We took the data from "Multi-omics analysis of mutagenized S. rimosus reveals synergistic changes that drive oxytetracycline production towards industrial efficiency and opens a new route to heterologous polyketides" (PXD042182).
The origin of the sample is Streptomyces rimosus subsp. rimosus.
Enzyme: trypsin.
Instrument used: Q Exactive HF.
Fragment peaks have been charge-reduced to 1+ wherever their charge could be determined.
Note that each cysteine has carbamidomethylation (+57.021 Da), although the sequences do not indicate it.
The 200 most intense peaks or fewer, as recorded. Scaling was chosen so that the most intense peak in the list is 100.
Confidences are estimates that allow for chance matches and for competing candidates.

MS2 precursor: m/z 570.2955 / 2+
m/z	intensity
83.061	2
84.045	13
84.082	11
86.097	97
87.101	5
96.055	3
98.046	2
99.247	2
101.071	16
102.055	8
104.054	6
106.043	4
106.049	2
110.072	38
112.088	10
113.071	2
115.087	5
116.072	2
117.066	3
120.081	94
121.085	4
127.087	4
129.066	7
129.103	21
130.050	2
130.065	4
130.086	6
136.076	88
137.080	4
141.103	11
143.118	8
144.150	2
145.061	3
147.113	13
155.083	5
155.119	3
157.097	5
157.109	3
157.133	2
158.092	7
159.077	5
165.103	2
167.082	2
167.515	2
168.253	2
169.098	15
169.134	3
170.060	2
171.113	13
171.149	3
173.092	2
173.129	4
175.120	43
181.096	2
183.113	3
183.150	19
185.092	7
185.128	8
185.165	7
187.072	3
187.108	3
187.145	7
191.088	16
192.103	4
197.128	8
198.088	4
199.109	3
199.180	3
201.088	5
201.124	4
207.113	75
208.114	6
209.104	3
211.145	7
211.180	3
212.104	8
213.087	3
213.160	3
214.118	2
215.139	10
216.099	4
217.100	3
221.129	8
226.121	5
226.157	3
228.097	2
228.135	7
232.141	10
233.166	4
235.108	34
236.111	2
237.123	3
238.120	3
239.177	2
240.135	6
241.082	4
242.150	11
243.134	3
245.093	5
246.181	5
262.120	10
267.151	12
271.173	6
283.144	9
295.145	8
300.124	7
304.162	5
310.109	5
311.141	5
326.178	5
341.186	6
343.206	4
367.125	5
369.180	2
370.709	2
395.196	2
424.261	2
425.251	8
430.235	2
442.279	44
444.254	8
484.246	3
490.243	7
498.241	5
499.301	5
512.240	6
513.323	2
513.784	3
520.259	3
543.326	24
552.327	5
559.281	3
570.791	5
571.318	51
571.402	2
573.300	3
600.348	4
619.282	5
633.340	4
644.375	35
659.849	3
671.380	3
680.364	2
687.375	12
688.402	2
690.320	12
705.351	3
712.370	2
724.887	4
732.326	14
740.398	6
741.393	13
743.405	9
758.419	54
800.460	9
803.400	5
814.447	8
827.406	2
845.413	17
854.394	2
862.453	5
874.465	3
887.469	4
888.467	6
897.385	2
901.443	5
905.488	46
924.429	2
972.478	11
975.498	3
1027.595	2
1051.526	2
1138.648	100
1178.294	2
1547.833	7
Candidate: AYFNTTPLGR - 99%
Calculated mass: 1138.5771 Da; Mass error: -0.6 ppm; Intensity explained: 47%; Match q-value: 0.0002; Species: Streptomyces rimosus
Marked peaks: y1 at 175.120 | y2 at 232.141 | y4 at 442.279 | y5 at 543.326 | y6 at 644.375 | y7 at 758.419 | y8 at 905.488 | b2 at 235.108 | y1-H2O at 157.109 | y1-NH3 at 158.092 | y4-NH3 at 425.251 | y7-NH3 at 741.393 | y7-H2O 2+ at 370.709 | y8-H2O at 887.469 | y8-NH3 at 888.467 | y9-NH3 at 1051.526 | b2-H2O at 217.100 | a2 at 207.113 | int LG-CO at 143.118 | int LG at 171.113 | int TP-H2O at 181.096 | int PL-CO at 183.150 | int NT-H2O at 198.088 | int TP at 199.109 | int PL at 211.145 | int NT at 216.099 | int FN at 262.120 | int YF-CO at 283.144 | int YF at 311.141 | imm. L/I at 86.097 | imm. R-NH3 at 112.088 | imm. F at 120.081 | imm. Y at 136.076 | imm. L/I M+1 at 87.101 | imm. F M+1 at 121.085 | imm. Y M+1 at 137.080 | b2 M+1 at 236.111